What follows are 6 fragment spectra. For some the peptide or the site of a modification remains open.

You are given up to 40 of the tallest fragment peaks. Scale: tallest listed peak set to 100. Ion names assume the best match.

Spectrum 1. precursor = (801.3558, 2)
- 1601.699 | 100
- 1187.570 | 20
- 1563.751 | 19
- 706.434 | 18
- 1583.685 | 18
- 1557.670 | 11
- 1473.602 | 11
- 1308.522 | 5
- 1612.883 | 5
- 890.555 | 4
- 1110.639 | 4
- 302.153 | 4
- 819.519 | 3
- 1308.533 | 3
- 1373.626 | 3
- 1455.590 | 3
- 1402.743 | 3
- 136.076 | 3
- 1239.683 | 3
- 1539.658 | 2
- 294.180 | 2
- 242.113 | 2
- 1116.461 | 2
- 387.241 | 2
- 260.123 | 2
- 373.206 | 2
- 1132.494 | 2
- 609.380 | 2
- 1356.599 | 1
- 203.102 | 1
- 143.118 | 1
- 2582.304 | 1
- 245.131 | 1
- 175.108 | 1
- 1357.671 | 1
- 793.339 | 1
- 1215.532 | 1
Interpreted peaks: nothing assigned
First choice: unidentified

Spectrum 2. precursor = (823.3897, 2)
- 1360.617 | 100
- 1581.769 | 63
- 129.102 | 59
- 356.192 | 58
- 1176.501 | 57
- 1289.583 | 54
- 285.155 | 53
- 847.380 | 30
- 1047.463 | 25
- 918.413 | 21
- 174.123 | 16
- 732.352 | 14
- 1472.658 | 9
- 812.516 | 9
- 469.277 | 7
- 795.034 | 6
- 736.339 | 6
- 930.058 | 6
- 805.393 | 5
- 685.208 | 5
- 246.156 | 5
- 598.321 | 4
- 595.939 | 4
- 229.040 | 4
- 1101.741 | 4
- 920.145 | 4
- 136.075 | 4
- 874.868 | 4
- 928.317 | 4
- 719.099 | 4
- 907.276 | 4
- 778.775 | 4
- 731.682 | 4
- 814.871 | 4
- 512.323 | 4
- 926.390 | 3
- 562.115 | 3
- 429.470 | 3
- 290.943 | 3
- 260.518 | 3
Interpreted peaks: 246.156 -> y2; 285.155 -> b4; 356.192 -> b5; 736.339 -> b16 2+; 814.871 -> parent-NH3 2+; 926.390 -> b10-H2O
First choice: AAAAAMAEQEGARN(deam)GAR, probability 20%; alternatively AAAAAMAEQ(deam)EGARNGAR, probability 10%

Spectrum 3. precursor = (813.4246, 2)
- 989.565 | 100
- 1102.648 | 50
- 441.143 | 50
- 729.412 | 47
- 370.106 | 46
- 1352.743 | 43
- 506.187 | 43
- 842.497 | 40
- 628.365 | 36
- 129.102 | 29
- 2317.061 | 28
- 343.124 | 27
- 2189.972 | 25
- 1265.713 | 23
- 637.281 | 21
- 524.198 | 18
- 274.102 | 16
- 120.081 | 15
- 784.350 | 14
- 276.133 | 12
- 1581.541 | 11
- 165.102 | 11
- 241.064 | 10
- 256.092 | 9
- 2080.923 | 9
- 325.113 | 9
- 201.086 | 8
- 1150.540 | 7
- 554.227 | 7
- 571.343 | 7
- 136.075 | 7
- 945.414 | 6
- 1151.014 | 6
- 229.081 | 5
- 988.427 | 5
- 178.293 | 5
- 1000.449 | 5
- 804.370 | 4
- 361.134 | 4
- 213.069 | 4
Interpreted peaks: 120.081 -> imm. F; 129.102 -> y1-H2O; 136.075 -> imm. Y; 256.092 -> b2-H2O; 274.102 -> b2; 343.124 -> b3-H2O; 361.134 -> b3; 506.187 -> b4-H2O; 524.198 -> b4; 571.343 -> y5; 628.365 -> y6; 637.281 -> b5; 729.412 -> y7; 784.350 -> b6; 842.497 -> y8; 989.565 -> y9; 1102.648 -> y10; 1265.713 -> y11; 1352.743 -> y12
First choice: D(cam)TSYLFITGPEVVK, probability 35%; alternatively (cam)-DTSYLFITGPEVVK, probability 35%
Positional isomers that this scan does not fully resolve.

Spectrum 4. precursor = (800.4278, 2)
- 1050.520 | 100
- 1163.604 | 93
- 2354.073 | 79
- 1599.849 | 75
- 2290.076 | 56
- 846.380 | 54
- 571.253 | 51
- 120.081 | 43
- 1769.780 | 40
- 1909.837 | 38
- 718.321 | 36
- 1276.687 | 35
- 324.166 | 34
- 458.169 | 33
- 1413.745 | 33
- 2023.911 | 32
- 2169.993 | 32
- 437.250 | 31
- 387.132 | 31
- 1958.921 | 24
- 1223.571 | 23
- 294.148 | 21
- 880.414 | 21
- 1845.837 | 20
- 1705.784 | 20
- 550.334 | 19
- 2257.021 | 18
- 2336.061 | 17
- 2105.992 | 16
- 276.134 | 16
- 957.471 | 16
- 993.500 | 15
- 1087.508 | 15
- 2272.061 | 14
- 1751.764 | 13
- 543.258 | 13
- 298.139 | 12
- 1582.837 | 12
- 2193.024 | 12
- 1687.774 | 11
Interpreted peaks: 120.081 -> imm. F; 324.166 -> b3; 437.250 -> b4; 550.334 -> b5; 880.414 -> y7; 993.500 -> y8; 1050.520 -> y9; 1163.604 -> y10; 1276.687 -> y11; 1413.745 -> y12; 1599.849 -> parent
First choice: VSHLLGINVTDFT(fo)R, probability 20%; alternatively VSHLLGINVT(fo)DFTR, probability 20%
Positional isomers that this scan does not fully resolve.

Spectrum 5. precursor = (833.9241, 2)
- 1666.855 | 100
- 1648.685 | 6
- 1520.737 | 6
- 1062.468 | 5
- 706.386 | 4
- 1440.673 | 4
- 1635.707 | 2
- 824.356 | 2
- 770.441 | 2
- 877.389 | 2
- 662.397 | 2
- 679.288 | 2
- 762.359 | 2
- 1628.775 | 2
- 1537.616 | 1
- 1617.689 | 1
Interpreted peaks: 679.288 -> b6; 1440.673 -> y12; 1520.737 -> b13
First choice: LLEGEDAHLTQYKK and a sodium ion in place of a proton (+21.982 Da), position not fixed by the fragments, probability 40%

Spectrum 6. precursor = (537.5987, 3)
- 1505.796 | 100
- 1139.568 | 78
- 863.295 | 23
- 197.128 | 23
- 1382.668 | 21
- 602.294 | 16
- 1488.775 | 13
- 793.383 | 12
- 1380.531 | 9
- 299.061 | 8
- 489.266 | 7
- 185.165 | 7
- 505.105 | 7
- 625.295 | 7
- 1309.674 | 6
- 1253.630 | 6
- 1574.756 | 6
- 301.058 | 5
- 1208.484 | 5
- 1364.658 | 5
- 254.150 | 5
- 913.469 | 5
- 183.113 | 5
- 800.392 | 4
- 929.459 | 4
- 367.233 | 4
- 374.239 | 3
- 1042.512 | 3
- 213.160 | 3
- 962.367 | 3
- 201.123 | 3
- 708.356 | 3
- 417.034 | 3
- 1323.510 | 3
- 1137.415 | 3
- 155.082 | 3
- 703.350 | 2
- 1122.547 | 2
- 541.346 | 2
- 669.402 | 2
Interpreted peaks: 201.123 -> a2; 602.294 -> y5; 625.295 -> b5-H2O; 703.350 -> y6; 793.383 -> b7-H2O; 800.392 -> y7; 1253.630 -> y11; 1364.658 -> y12-H2O; 1382.668 -> y12
First choice: EVEERPAPTPWGS(fo)K, probability 35%

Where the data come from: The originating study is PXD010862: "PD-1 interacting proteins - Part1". Sample species: Mus musculus. Short-term expanded CD4+ T cells were lysed in n-dodecyl-β-maltoside buffer. Affinity purification was on Strep-Tactin beads with D-biotin elution, then tryptic digestion. Analysis was on an Orbitrap Fusion Lumos using DDA HCD for the spectral library and SWATH-MS for quantification. Digestion enzyme: trypsin. Acquisition was done on Orbitrap Fusion Lumos. Note that fragments of known charge are reported as if singly charged.